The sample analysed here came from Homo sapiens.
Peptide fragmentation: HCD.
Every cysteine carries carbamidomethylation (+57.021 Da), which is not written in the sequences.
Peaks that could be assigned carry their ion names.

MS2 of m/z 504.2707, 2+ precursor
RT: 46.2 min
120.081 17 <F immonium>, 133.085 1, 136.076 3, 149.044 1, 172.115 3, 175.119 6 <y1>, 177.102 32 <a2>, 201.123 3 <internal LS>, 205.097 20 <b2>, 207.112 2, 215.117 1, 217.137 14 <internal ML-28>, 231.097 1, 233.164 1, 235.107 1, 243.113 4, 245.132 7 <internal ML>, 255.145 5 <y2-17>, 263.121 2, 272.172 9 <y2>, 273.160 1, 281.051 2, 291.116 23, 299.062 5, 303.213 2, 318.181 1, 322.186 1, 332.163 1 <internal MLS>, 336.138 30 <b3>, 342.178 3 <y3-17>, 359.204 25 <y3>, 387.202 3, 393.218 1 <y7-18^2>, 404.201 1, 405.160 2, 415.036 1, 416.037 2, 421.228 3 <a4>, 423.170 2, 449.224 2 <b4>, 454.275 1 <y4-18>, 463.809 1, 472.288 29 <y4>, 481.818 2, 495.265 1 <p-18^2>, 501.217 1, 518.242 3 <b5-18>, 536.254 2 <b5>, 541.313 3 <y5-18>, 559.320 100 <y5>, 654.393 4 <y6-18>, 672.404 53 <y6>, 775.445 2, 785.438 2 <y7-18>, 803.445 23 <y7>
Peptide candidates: {"GFMLSISPR": 0.99}
Elemental formula: C45H74N12O12S; Error: -0.1 ppm; Cleavages seen: 7 of 8; Precursor neutral mass: 1006.527 Da; Order taken from the database: G1-F2